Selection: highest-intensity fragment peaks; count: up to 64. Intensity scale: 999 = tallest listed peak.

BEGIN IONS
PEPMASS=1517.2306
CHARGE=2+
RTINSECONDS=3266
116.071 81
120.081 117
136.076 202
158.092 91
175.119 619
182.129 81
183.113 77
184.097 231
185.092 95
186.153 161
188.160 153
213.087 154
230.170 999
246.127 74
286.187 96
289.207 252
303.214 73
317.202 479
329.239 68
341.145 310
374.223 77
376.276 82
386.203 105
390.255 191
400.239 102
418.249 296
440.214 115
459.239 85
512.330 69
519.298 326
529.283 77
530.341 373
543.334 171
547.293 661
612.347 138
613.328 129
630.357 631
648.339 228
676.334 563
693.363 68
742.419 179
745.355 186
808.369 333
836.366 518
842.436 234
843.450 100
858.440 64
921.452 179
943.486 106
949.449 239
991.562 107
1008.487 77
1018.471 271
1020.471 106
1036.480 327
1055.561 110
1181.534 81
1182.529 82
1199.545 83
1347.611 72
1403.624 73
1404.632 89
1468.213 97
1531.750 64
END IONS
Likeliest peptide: (tmt)-STEEC(cam)LSYFGVSETTGLTPDQVK(succ)R, 40%
Matched peaks: 230.17 intact tag | 547.29 b3 | 630.36 y4 | 175.12 y1 | 676.33 b4 | 836.37 b5 | 317.20 b1 | 808.37 a5 | 1036.48 b7 | 519.30 a3 | 341.15 PDQ internal | 418.25 b2 | 1018.47 b7-H2O | 289.21 a1 | 949.45 b6 | 842.44 y6 | 648.34 a4 | 136.08 imm Y | 390.26 a2 | 921.45 a6 | 213.09 PD internal | 612.35 y4-H2O | 613.33 y4-NH3 | 120.08 imm F | 440.21 PDQV internal | 943.49 y7 | 386.20 y2-NH3 | 400.24 b2-H2O | 185.09 PD-CO internal | 158.09 y1-NH3 | 1404.63 b10 M+1 | 1199.55 b8 | 1182.53 b8-H2O M+1 | 1181.53 b8-H2O | 529.28 b3-H2O | 1008.49 a7 | 1403.62 b10 | 1531.75 y13

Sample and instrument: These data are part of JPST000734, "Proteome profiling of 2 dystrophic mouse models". Species of origin: Mus musculus. Experimental condition: strain: C57BL/6 background; material: tibialis anterior muscle; health: mixed: healthy and Duchenne muscular dystrophy models; time: 16 weeks of age; multiplexed genotypes: wild type, mdx, mdx52 (3 mice each); fraction: IEF fraction 07. Proteins were cut into peptides with trypsin. Peptides were fragmented with HCD and the spectra were recorded on Q Exactive.